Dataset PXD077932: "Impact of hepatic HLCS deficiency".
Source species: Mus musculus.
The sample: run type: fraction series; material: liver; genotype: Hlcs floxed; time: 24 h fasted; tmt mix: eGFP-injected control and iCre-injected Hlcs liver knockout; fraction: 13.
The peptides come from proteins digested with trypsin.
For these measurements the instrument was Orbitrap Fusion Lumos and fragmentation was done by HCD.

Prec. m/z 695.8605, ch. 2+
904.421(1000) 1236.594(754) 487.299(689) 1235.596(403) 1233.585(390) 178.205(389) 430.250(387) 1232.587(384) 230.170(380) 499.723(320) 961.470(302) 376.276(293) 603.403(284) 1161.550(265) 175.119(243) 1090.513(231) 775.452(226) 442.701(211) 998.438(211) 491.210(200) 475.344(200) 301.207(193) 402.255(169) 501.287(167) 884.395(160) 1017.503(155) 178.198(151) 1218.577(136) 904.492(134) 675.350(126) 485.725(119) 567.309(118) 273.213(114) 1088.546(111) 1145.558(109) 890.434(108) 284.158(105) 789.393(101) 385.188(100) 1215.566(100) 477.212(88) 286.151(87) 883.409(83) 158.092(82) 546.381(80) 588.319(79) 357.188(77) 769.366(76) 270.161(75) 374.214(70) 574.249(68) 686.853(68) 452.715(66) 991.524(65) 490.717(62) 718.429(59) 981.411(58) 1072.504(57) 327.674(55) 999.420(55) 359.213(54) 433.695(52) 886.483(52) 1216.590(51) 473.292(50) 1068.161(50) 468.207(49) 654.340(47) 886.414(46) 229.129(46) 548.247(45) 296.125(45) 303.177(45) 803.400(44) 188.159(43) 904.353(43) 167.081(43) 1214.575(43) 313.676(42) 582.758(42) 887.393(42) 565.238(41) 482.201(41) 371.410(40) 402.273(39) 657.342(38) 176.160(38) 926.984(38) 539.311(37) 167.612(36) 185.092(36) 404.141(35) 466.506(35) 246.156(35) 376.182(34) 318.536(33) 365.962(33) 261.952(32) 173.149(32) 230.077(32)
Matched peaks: 175.119 [y(1) +R], 246.156 [y(2) +A], 303.177 [y(3) +G], 374.214 [y(4) +A], 487.299 [y(5) +I], 803.400 [y(8) +SND], 890.434 [y(9) +S], 961.470 [y(10) +A], 1090.513 [y(11) +E], 301.207 [b(1) +[TMT6plex]-A], 430.250 [b(2) +E], 501.287 [b(3) +A], 588.319 [b(4) +S], 675.350 [b(5) +S], 789.393 [b(6) +N], 904.421 [b(7) +D], 1017.503 [b(8) +I], 1088.546 [b(9) +A], 1145.558 [b(10) +G], 1216.590 [b(11) +A], 158.092 [y(1)-NH3], 229.129 [y(2)-NH3], 286.151 [y(3)-NH3], 357.188 [y(4)-NH3], 1072.504 [y(11)-H2O], 657.342 [b(5)-H2O], 886.414 [b(7)-H2O], 887.393 [b(7)-NH3], 273.213 [a(1)], 402.255 [a(2)], 473.292 [a(3)], 686.853 [p-H2O^2+], 404.141 [internal SSND], 230.170 [intact tag]
Candidate sequences:
1) [TMT6plex]-AEASSNDIAGAR [0.99]
PTMs: a TMT 6/10/11-plex tag on the N-terminus; Precursor error: +1.0 ppm; Intensity explained: 42%; Bond coverage: 11 of 11; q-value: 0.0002; From protein: Protein capicua homolog (Cic, Q924A2); Residues: 1601-1612; Taxon: Mus musculus; Observed mass: 1389.706 Da; Order taken from the database: none
Further peaks fit a co-eluting peptide: [TMT6plex]-EAHSDDNPSEGDGAVK[TMT6plex] (3+, m/z 696.01): 376.276 [y(1)], 475.344 [y(2)], 546.381 [y(3)], 567.309 [b(3)], 603.403 [y(4)], 654.340 [b(4)], 718.429 [y(5)], 769.366 [b(5)], 775.452 [y(6)], 884.395 [b(6)], 904.492 [y(7)], 991.524 [y(8)], 998.438 [b(7)]